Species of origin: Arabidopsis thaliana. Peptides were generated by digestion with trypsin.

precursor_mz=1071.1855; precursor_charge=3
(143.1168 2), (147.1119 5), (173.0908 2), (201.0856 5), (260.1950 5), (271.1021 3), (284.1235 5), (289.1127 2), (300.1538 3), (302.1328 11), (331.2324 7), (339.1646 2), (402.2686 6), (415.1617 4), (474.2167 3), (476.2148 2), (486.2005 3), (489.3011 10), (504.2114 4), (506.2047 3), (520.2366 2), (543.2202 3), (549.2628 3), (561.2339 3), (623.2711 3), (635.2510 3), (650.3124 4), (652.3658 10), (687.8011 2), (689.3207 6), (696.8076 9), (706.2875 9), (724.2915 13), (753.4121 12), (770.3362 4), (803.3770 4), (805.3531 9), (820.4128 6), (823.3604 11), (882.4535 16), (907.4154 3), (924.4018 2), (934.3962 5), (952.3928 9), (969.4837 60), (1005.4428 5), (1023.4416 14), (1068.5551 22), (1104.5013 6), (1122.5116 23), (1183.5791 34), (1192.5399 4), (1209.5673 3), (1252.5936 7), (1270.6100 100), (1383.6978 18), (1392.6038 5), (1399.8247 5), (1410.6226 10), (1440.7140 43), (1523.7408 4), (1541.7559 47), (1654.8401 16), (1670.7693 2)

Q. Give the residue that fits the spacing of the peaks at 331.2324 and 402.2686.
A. The gap is 71.0362, which matches alanine (A), residue mass 71.0371.

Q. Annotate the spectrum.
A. 147.1119 -> y1+ | 173.0908 -> a2+ | 201.0856 -> b2+ | 260.1950 -> y2+ | 271.1021 -> internal SNS-H2O | 284.1235 -> b3-H2O+ | 289.1127 -> internal SNS | 300.1538 -> internal VEA | 302.1328 -> b3+ | 331.2324 -> y3+ | 402.2686 -> y4+ | 415.1617 -> b4-H2O+ | 476.2148 -> a5+ | 486.2005 -> b5-H2O+ | 489.3011 -> y5+ | 504.2114 -> b5+ | 543.2202 -> b6-H2O+ | 561.2339 -> b6+ | 652.3658 -> y6+ | 706.2875 -> b7-H2O+ | 724.2915 -> b7+ | 753.4121 -> y7+ | 805.3531 -> b8-H2O+ | 823.3604 -> b8+ | 882.4535 -> y8+ | 934.3962 -> b9-H2O+ | 952.3928 -> b9+ | 969.4837 -> y9+ | 1005.4428 -> b10-H2O+ | 1023.4416 -> b10+ | 1068.5551 -> y10+ | 1104.5013 -> b11-H2O+ | 1122.5116 -> b11+ | 1183.5791 -> y11+ | 1252.5936 -> y12-H2O+ | 1270.6100 -> y12+ | 1383.6978 -> y13+ | 1392.6038 -> b14-H2O+ | 1410.6226 -> b14+ | 1440.7140 -> y14+ | 1523.7408 -> y15-H2O+ | 1541.7559 -> y15+ | 1654.8401 -> y16+ | 1670.7693 -> b16+

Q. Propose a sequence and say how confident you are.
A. {"AETMAGYVEAVSNSFITGISDVSETYSAAIK": "confident, 99%"}

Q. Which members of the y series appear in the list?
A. y1, y2, y3, y4, y5, y6, y7, y8, y9, y10, y11, y12, y13, y14, y15 and y16.

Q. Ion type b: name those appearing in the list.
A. b2, b3, b5, b6, b7, b8, b9, b10, b11, b14 and b16.

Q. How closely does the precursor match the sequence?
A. The mass error is +2.1 ppm, as the calculated m/z is 1071.1832.